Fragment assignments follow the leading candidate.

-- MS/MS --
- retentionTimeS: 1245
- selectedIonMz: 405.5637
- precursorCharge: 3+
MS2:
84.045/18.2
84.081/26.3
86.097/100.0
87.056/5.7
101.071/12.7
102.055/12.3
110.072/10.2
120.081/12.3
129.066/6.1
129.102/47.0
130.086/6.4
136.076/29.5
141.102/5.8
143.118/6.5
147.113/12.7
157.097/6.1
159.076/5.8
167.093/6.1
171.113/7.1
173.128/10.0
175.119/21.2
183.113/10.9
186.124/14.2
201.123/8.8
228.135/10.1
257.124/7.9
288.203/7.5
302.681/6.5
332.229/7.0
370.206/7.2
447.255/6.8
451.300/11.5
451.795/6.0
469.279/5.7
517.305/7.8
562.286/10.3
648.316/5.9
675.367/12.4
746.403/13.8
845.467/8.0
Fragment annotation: 147.113: y1 +K, 332.229: y3 +GK, 447.255: y4 +D, 562.286: y5 +D, 675.367: y6 +L, 746.403: y7 +A, 845.467: y8 +V, 171.113: b2 +LG, 370.206: b4 +AQ, 469.279: b5 +V, 129.102: y1-H2O, 130.086: y1-NH3, 143.118: a2, 257.124: int. GAQ, 84.045: immonium Q-NH3, 84.081: immonium K-NH3, 86.097: immonium L/I, 101.071: immonium Q
Call: LGAQVALDDGKK
Match confidence: almost certain
Mods: none | Molecular formula: C52H91N15O18 | Matched intensity: 59% | Protein's organism: Toxoplasma gondii | Measured neutral mass: 1213.669 Da | Residues whose order the peaks leave open: L1-G2, A3-Q4, G10-K11

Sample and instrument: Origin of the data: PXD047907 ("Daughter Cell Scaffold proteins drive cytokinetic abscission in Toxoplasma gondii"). The sample originates from Toxoplasma gondii GT1. Experimental condition: material: tachyzoites. Enzyme used for proteolysis: trypsin. Spectra were acquired on Q Exactive.